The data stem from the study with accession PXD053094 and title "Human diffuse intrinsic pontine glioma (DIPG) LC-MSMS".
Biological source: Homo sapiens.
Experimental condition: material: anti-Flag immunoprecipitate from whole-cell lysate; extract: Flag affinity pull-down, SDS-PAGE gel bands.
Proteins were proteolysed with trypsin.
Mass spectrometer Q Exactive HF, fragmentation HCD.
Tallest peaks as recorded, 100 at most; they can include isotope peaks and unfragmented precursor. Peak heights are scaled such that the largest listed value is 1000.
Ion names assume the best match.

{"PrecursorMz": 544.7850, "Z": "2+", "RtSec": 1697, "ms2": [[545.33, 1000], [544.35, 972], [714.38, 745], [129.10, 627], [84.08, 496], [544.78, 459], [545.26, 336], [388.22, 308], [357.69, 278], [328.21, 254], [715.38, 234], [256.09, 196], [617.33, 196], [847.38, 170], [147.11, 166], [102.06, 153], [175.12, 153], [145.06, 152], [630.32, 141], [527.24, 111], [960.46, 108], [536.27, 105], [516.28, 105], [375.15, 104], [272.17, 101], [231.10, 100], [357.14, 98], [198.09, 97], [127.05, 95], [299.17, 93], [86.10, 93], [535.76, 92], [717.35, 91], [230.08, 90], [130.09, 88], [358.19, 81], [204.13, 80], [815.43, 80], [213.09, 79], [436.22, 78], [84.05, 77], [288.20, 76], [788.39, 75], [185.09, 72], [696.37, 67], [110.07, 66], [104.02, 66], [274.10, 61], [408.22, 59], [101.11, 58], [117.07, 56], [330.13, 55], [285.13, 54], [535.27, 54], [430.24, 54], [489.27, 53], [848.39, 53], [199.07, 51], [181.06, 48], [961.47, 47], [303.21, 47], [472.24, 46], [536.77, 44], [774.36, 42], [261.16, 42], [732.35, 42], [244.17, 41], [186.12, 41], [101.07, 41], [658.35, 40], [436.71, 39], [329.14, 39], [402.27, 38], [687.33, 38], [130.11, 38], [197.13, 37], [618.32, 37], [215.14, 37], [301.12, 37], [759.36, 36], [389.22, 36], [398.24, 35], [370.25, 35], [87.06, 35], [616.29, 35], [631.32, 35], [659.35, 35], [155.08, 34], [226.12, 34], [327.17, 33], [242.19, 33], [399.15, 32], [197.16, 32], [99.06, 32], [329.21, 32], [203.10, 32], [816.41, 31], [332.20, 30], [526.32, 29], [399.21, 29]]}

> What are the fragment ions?
147.11,y1 +K
204.13,y2 +G
332.20,y4 +GA
516.28,y6 +PS
617.33,y7 +T
732.35,y8 +D
847.38,y9 +D
960.46,y10 +L
242.19,b2 +KL
472.24,b4 +DD
129.10,y1-H2O
130.09,y1-NH3
186.12,y2-H2O
101.11,a1
536.27,precursor-NH3++
544.78,precursor++
84.08,imm. K-NH3
86.10,imm. L/I
130.11,y1-H2O isotope
536.77,precursor-NH3++ isotope
848.39,y9 isotope
961.47,y10 isotope

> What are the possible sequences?
1. KLDDTPSGAGK 99%